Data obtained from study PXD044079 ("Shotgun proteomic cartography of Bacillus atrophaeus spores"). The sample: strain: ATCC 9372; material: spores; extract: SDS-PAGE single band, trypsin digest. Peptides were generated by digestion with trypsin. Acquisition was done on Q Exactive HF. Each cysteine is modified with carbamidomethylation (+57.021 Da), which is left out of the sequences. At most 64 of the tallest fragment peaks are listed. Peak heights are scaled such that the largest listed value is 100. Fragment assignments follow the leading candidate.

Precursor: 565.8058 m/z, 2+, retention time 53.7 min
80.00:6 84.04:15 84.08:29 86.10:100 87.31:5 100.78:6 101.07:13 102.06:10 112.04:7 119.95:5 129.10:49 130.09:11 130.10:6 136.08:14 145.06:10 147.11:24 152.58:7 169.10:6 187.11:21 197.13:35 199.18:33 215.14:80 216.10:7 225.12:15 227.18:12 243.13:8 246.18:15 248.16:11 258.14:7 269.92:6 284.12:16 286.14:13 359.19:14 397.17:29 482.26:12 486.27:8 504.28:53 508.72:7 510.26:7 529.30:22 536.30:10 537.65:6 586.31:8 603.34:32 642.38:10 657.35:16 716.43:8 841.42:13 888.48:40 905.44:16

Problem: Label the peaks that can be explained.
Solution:
immonium E-H2O: 84.04
immonium K-NH3: 84.08
immonium L/I: 86.10
immonium Q: 101.07
a1: 102.06
y1-H2O: 129.10
y1-NH3: 130.09
y1: 147.11
a2: 215.14
b2-H2O: 225.12
b2: 243.13
y2: 248.16
int(IDG): 286.14
y3-NH3: 359.19
b4-H2O: 397.17
y5-H2O: 486.27
y5: 504.28
b5-H2O: 510.26
y6: 603.34
y7: 716.43
y9: 888.48

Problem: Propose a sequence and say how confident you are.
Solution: EIDGLVGAQTK
Assignment confidence: very strong, 99%

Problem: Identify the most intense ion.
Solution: The ion immonium L/I accounts for m/z 86.10: the immonium ion of leucine or isoleucine.

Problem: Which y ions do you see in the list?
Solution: y1, y2, y5, y6, y7 and y9.

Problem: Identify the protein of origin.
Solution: Spore cortex-lytic enzyme (BATR1942_09345, A0ABM5LYN7), residues 84 to 94.

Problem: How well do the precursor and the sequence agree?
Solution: Theoretical m/z = 565.8062, thus error = -0.8 ppm.